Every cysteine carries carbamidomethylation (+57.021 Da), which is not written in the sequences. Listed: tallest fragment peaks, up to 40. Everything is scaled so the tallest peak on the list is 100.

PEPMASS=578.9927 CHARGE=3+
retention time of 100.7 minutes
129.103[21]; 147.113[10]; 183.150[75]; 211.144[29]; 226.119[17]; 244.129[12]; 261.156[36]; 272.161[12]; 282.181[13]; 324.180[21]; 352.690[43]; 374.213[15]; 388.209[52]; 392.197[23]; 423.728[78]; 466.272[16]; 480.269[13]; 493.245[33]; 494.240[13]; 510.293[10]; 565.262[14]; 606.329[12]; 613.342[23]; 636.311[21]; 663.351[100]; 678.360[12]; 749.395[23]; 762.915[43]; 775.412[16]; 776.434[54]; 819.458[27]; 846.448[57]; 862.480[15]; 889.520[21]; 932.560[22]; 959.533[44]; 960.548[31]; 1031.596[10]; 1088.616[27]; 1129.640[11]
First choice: PLAVEHGAALIGLTMNK
Assignment confidence: secure
PTMs: none; Formula: C77H131N21O22S; Mass error: +3.7 ppm; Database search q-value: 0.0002; Precursor neutral mass: 1733.956 Da; Cleavage: one end was not made by the enzyme; Order taken from the database: V4-E5
Peak assignments:
129.103[21] y1-H2O; 147.113[10] y1; 183.150[75] a2; 211.144[29] b2; 226.119[17] none; 244.129[12] y2-NH3; 261.156[36] y2; 272.161[12] int. GLT; 282.181[13] b3; 324.180[21] b6²⁺; 352.690[43] b7²⁺; 374.213[15] none; 388.209[52] b8²⁺; 392.197[23] y3; 423.728[78] b9²⁺; 466.272[16] none; 480.269[13] b10²⁺; 493.245[33] y4; 494.240[13] none; 510.293[10] b5; 565.262[14] none; 606.329[12] y5; 613.342[23] y12²⁺; 636.311[21] none; 663.351[100] y6; 678.360[12] none; 749.395[23] none; 762.915[43] y15²⁺; 775.412[16] b8; 776.434[54] y7; 819.458[27] y16²⁺; 846.448[57] b9; 862.480[15] none; 889.520[21] y8; 932.560[22] none; 959.533[44] b10; 960.548[31] y9; 1031.596[10] y10; 1088.616[27] y11; 1129.640[11] b12

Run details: Sample source (organism): Moorella thermoacetica ATCC 39073. Proteomics of the Moorella thermoacetica-CdS photosynthetic biohybrid system, aiming to clarify electron transport, CO2 fixation and energy production. Experimental condition: strain: ATCC 39073. Cleavage enzyme: trypsin. Note that the data were acquired on Orbitrap Fusion Lumos with HCD fragmentation.